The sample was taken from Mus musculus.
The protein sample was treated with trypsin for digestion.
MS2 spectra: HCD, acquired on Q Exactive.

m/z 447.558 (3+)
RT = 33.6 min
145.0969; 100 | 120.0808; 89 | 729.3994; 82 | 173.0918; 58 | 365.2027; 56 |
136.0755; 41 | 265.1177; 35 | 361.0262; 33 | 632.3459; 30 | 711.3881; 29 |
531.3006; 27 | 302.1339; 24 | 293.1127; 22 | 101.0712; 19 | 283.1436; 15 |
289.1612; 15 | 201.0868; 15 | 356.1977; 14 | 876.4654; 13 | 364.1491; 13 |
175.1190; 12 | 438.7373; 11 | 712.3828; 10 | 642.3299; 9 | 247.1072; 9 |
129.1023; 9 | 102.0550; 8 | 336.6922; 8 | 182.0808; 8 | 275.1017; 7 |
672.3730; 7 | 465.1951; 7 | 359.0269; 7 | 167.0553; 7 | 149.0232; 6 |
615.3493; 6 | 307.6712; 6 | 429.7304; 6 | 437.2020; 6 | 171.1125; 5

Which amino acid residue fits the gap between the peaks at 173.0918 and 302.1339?
Difference 129.0421, in line with glutamate (E) (residue mass 129.0426).

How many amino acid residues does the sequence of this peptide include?
Peptide length = 10 residues.

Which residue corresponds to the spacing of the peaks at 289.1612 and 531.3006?
The interval measures 242.1394 and matches lysine (K) with a diglycine remnant of ubiquitin, residue mass 242.1379.

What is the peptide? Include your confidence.
TAEYFPTK[GG]NR - 0.99

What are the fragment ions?
102.0550 E immonium; 120.0808 F immonium; 136.0755 Y immonium; 145.0969 a(2); 173.0918 b(2); 175.1190 y(1); 201.0868 internal AE; 265.1177 internal EY-CO; 275.1017 internal EY-H2O; 289.1612 y(2); 293.1127 internal EY; 302.1339 b(3); 307.6712 y(4)-H2O++; 356.1977 y(5)-H2O++; 364.1491 internal AEY; 365.2027 y(5)++; 429.7304 y(6)-H2O++; 437.2020 a(4); 438.7373 y(6)++; 465.1951 b(4); 531.3006 y(3); 632.3459 y(4); 711.3881 y(5)-H2O; 729.3994 y(5); 876.4654 y(6)